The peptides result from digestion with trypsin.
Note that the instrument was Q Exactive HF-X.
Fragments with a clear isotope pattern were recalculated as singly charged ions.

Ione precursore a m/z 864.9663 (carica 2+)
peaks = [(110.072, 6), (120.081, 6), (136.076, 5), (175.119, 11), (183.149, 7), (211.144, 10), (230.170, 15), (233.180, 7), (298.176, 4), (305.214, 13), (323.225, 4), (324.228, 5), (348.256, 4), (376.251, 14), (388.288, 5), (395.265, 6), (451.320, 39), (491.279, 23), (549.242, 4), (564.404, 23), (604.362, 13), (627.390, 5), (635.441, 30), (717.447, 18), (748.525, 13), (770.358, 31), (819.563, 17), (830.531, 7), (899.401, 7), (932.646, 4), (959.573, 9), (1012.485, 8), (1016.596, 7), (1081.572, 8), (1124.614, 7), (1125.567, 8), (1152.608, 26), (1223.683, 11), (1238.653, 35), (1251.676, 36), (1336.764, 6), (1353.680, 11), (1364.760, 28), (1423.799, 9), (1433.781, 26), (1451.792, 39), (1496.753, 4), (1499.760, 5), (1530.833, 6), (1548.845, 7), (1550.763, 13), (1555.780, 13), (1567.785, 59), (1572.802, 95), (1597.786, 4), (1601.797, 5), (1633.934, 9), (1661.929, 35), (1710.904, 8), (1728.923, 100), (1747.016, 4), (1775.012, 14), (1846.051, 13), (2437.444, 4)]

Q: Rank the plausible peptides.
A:
#1 [TMTpro]-ADLLLEGFNNYR, confident

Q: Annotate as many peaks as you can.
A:
| m/z | ion |
|---|---|
| 120.081 | imm. F |
| 136.076 | imm. Y |
| 175.119 | y1 |
| 305.214 | cleaved tag |
| 348.256 | a1 |
| 376.251 | b1 |
| 491.279 | b2 |
| 549.242 | y4-17 |
| 604.362 | b3 |
| 717.447 | b4 |
| 770.358 | y6 |
| 830.531 | b5 |
| 899.401 | y7 |
| 959.573 | b6 |
| 1012.485 | y8 |
| 1016.596 | b7 |
| 1125.567 | y9 |
| 1238.653 | y10 |
| 1353.680 | y11 |
| 1728.923 | p |

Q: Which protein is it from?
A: Myosin-10 isoform X1 (LOC103064982, A0A9F5N6L5), residues 303 to 314.

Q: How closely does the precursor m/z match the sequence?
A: Calc. m/z 864.9656, error +0.8 ppm.

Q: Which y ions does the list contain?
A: y1, y6, y7, y8, y9, y10 and y11.